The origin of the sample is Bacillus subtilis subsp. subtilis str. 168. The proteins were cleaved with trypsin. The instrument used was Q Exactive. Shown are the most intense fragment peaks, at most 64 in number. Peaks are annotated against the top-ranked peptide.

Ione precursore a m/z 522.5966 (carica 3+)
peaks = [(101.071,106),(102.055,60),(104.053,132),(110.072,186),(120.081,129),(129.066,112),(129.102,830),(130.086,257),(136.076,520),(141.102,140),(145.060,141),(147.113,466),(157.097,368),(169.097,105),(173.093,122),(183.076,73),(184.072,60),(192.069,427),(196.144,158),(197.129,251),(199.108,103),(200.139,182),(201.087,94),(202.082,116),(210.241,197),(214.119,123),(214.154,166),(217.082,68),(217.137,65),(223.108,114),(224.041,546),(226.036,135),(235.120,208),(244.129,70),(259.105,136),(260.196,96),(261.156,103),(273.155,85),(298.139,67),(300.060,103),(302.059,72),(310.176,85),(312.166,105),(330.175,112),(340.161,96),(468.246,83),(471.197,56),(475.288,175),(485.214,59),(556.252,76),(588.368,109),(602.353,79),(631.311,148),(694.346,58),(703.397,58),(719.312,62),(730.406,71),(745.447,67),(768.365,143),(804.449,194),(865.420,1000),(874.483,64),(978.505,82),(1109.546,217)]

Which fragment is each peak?
y1: 147.113
y2: 310.176
y4: 468.246
y5: 631.311
y6: 768.365
y7: 865.420
y8: 978.505
y9: 1109.546
b2: 157.097
b3: 244.129
y1-NH3: 130.086
b5-H2O: 340.161
a2: 129.102
internal-GS: 145.060
internal-GSG-H2O: 184.072
internal-GSG: 202.082
internal-GGV: 214.119
internal-PH: 235.120
internal-GSGG: 259.105
internal-PHYS: 485.214
internal-PHYSA: 556.252
internal-PHYSAY: 719.312
immonium M: 104.053
immonium H: 110.072
immonium Y: 136.076

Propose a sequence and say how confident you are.
VGSGGVMLPHYSAYK, probability 99%